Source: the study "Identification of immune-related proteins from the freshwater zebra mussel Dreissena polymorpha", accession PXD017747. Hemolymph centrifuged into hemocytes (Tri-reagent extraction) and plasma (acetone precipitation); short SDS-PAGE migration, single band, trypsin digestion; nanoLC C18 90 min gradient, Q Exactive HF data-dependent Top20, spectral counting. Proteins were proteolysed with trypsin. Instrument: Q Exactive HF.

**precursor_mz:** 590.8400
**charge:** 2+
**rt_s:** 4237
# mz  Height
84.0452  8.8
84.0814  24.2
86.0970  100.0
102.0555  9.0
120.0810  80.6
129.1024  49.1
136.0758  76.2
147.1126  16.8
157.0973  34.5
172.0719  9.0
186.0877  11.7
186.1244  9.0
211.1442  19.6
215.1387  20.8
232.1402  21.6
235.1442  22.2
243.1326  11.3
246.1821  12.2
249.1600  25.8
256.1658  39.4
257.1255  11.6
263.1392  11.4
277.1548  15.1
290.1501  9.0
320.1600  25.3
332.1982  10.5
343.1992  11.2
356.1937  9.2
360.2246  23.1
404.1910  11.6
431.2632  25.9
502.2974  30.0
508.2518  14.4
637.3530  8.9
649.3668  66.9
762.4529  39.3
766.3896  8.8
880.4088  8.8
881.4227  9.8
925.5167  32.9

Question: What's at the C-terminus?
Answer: K = lysine.

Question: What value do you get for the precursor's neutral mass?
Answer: From (m/z − 1.00728) × 2 we get 1179.665 Da.

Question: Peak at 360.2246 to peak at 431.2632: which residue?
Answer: The interval measures 71.0386 and matches alanine (A), residue mass 71.0371.

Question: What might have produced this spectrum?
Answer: VGVYLFAANVK
Estimated confidence: 99%

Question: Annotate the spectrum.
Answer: 84.08 = Imm-K-NH3; 86.10 = Imm-L/I; 120.08 = Imm-F; 129.10 = a2; 136.08 = Imm-Y; 147.11 = y1; 157.10 = b2; 186.09 = int(AN); 235.14 = int(VY-CO); 246.18 = y2; 249.16 = int(YL-CO); 256.17 = b3; 257.13 = int(AAN); 263.14 = int(VY); 277.15 = int(YL); 290.15 = int(FAA); 320.16 = int(GVY); 332.20 = int(LFA); 343.20 = y3-NH3; 356.19 = int(AANV); 360.22 = y3; 404.19 = int(FAAN); 431.26 = y4; 502.30 = y5; 649.37 = y6; 762.45 = y7; 925.52 = y8

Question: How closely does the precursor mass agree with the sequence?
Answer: The mass error is +0.2 ppm, as the calculated m/z is 590.8399.

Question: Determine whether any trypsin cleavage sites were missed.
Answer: Missed cleavages: none.

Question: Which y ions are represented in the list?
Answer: y1, y2, y3, y4, y5, y6, y7 and y8.

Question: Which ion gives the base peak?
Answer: The peak at m/z 86.0970 comes from Imm-L/I, that is, the immonium ion of leucine or isoleucine.